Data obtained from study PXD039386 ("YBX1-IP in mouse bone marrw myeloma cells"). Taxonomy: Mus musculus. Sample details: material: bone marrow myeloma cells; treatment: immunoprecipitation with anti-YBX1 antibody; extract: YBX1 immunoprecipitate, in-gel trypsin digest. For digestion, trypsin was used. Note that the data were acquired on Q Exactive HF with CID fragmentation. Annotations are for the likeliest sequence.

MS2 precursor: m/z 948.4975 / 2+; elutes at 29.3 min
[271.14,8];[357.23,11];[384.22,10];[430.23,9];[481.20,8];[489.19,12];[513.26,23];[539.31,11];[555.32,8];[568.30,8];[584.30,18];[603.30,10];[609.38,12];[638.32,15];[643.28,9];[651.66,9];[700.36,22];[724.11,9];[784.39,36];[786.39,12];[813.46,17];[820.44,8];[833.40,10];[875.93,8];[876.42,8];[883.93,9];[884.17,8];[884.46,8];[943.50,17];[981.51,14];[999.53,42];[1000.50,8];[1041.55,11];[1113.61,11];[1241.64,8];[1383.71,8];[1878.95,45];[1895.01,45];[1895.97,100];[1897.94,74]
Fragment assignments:
precursor 1895.97
y9 999.53
b7 784.39
b4 513.26
y6 700.36
b5 584.30
y7 813.46
b6-NH3 638.32
y9-H2O 981.51
b3 384.22
b2 271.14
y11 1241.64
y13 1383.71
Proposed peptides:
1. [+57.0215]-VNLEAAELGEISDIHTK (65%)